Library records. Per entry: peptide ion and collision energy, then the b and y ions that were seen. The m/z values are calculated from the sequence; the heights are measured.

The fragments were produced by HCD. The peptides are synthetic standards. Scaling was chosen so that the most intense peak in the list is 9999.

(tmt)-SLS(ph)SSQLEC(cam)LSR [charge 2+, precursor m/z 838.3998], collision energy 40
pk 175.119 7597 (y1+)
pk 262.151 1400 (y2+)
pk 317.202 9999 (b1+)
pk 375.235 1300 (y3+)
pk 430.286 3798 (b2+)
pk 535.266 5898 (y4+)
pk 664.308 800 (y5+)
pk 684.317 700 (b4+)
pk 777.392 1700 (y6+)
pk 905.451 600 (y7+)
pk 992.483 1100 (y8+)
pk 1079.515 1600 (y9+)

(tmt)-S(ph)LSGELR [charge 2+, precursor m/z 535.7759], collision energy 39
pk 175.119 5698 (y1+)
pk 288.203 9999 (y2+)
pk 397.169 900 (b1+)
pk 417.246 200 (y3+)
pk 474.267 600 (y4+)
pk 561.299 1200 (y5+)
pk 654.306 300 (b4+)
pk 674.383 1200 (y6+)
pk 783.349 1200 (b5+)

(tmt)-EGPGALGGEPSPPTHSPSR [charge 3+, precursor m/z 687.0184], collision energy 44
pk 175.119 4499 (y1+)
pk 262.151 200 (y2+)
pk 292.151 1100 (y5++)
pk 342.675 500 (y6++)
pk 359.204 4899 (y3+)
pk 391.201 1200 (y7++)
pk 416.234 2800 (b2+)
pk 439.728 1800 (y8++)
pk 446.236 3100 (y4+)
pk 513.287 300 (b3+)
pk 570.308 5898 (b4+)
pk 583.295 1899 (y5+)
pk 641.346 9999 (b5+)
pk 684.342 1400 (y6+)
pk 754.430 1999 (b6+)
pk 781.395 4399 (y7+)
pk 811.451 1700 (b7+)
pk 822.410 200 (y17++)
pk 868.473 2099 (b8+)
pk 878.448 2800 (y8+)
pk 965.480 700 (y9+)
pk 997.515 1600 (b9+)
pk 1062.533 2099 (y10+)

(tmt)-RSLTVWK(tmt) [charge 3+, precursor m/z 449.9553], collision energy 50
pk 193.639 6601 (b1++)
pk 237.155 3000 (b2++)
pk 293.697 600 (b3++)
pk 376.276 9999 (y1+)
pk 386.271 2700 (b1+)
pk 393.755 200 (b5++)
pk 473.303 1400 (b2+)
pk 562.355 5000 (y2+)
pk 586.387 1300 (b3+)
pk 661.423 600 (y3+)
pk 687.435 1700 (b4+)
pk 786.503 400 (b5+)

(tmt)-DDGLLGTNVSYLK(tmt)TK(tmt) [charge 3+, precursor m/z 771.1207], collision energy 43
pk 345.197 4599 (b1+)
pk 376.276 4399 (y1+)
pk 417.794 700 (y3++)
pk 460.224 8998 (b2+)
pk 474.336 700 (y4++)
pk 477.323 4699 (y2+)
pk 517.246 6401 (b3+)
pk 555.868 700 (y5++)
pk 599.384 1000 (y6++)
pk 630.330 9999 (b4+)
pk 648.918 300 (y7++)
pk 705.940 200 (y8++)
pk 743.414 3999 (b5+)
pk 756.464 200 (y9++)
pk 784.974 400 (y10++)
pk 800.435 2400 (b6+)
pk 834.581 1500 (y3+)
pk 841.516 200 (y11++)
pk 901.483 900 (b7+)
pk 947.665 900 (y4+)
pk 1015.526 1899 (b8+)
pk 1110.729 600 (y5+)
pk 1114.594 500 (b9+)
pk 1197.761 1000 (y6+)
pk 1201.626 400 (b10+)
pk 1296.829 100 (y7+)
pk 1364.690 100 (b11+)
pk 1410.872 200 (y8+)

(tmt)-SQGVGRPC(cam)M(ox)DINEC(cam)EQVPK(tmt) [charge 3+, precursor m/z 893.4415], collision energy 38
pk 237.168 200 (y2++)
pk 317.202 900 (b1+)
pk 376.276 1100 (y1+)
pk 407.740 600 (b6++)
pk 445.261 300 (b2+)
pk 473.328 9999 (y2+)
pk 502.282 400 (b3+)
pk 572.397 800 (y3+)
pk 601.351 500 (b4+)
pk 658.372 200 (b5+)
pk 667.313 900 (b10++)
pk 700.456 500 (y4+)
pk 723.855 200 (b11++)
pk 780.877 200 (b12++)
pk 814.473 300 (b6+)
pk 829.498 300 (y5+)
pk 845.398 400 (b13++)
pk 989.529 400 (y6+)
pk 989.935 200 (b15++)
pk 1053.964 700 (b16++)
pk 1103.498 100 (b17++)
pk 1232.614 200 (y8+)
pk 1345.698 200 (y9+)

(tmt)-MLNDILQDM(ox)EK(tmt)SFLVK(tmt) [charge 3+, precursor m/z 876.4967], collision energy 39
pk 361.211 6152 (b1+)
pk 376.276 8974 (y1+)
pk 474.295 2820 (b2+)
pk 475.344 2820 (y2+)
pk 588.338 1538 (b3+)
pk 588.428 2051 (y3+)
pk 590.397 2820 (y6++)
pk 654.918 1025 (y7++)
pk 703.365 9999 (b4+)
pk 728.436 1025 (y8++)
pk 735.497 1538 (y4+)
pk 816.449 3332 (b5+)
pk 822.529 2307 (y5+)
pk 906.521 513 (y11++)
pk 929.533 2051 (b6+)
pk 963.063 256 (y12++)
pk 1057.591 769 (b7+)
pk 1077.598 256 (y14++)
pk 1172.618 1794 (b8+)

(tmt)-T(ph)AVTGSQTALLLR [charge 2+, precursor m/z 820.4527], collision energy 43
pk 175.119 9999 (y1+)
pk 288.203 1500 (y2+)
pk 401.287 1200 (y3+)
pk 411.184 1400 (b1+)
pk 482.221 500 (b2+)
pk 514.371 1100 (y4+)
pk 581.290 1000 (b3+)
pk 585.408 1300 (y5+)
pk 686.456 1000 (y6+)
pk 814.515 700 (y7+)
pk 901.547 700 (y8+)
pk 958.568 2400 (y9+)
pk 1059.616 2700 (y10+)
pk 1158.684 900 (y11+)
pk 1229.721 1800 (y12+)

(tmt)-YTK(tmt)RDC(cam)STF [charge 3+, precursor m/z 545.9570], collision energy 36
pk 166.086 9999 (y1+)
pk 267.134 3998 (y2+)
pk 393.234 2749 (b1+)
pk 426.273 6748 (b3++)
pk 494.281 999 (b2+)
pk 504.324 1250 (b4++)
pk 514.197 750 (y4+)
pk 561.837 7246 (b5++)
pk 571.795 2249 (y7++)
pk 622.319 4250 (y8++)
pk 685.369 1500 (b7++)
pk 735.892 1500 (b8++)
pk 785.325 999 (y6+)

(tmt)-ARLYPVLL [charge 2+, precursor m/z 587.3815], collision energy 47
pk 132.102 752 (y1+)
pk 245.186 968 (y2+)
pk 301.207 1183 (b1+)
pk 344.254 752 (y3+)
pk 367.232 3332 (b4++)
pk 415.758 9999 (b5++)
pk 457.308 2365 (b2+)
pk 465.292 1290 (b6++)
pk 570.393 860 (b3+)
pk 733.456 1827 (b4+)
pk 830.509 860 (b5+)
pk 929.577 538 (b6+)